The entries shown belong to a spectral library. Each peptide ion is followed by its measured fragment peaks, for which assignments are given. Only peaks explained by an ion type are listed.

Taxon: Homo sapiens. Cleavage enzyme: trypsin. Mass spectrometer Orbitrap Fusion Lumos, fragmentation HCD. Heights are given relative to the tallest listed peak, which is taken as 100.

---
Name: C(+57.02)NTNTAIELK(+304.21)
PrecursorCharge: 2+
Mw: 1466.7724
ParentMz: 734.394
peak_list:
  216.098: 17  # internal NT
  258.054: 11  # b(2)-NH3
  275.081: 42  # b(2)
  305.214: 12  # cleaved tag
  358.118: 8  # b(3)-H2O
  359.102: 6  # b(3)-NH3
  376.129: 25  # b(3)
  451.320: 76  # y(1)
  472.161: 9  # b(4)-H2O
  564.404: 55  # y(2)
  574.194: 8  # b(5)-NH3
  591.221: 8  # b(5)
  644.245: 12  # b(6)-H2O
  645.227: 7  # b(6)-NH3
  662.255: 7  # b(6)
  675.437: 15  # y(3)-H2O
  693.447: 100  # y(3)
  806.531: 65  # y(4)
  877.568: 54  # y(5)
  978.615: 30  # y(6)
  1075.636: 7  # y(7)-NH3
  1092.662: 14  # y(7)
  1193.704: 9  # y(8)
Match confidence: near certain

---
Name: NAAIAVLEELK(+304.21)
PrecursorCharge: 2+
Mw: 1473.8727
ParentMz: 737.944
peak_list:
  158.092: 10  # a(2)
  169.061: 6  # b(2)-NH3
  185.128: 7  # internal AI
  186.087: 54  # b(2)
  229.129: 10  # a(3)
  240.098: 6  # b(3)-NH3
  256.166: 9  # internal AAI
  257.124: 73  # b(3)
  305.214: 7  # cleaved tag
  327.202: 6  # internal AAIA
  353.182: 8  # b(4)-NH3
  370.208: 36  # b(4)
  424.219: 18  # b(5)-NH3
  441.245: 39  # b(5)
  451.320: 95  # y(1)
  523.287: 10  # b(6)-NH3
  540.314: 19  # b(6)
  564.404: 55  # y(2)
  675.436: 9  # y(3)-H2O
  693.446: 46  # y(3)
  804.478: 11  # y(4)-H2O
  822.489: 70  # y(4)
  935.572: 100  # y(5)
  1034.640: 41  # y(6)
  1105.677: 42  # y(7)
  1218.759: 10  # y(8)
Match confidence: near certain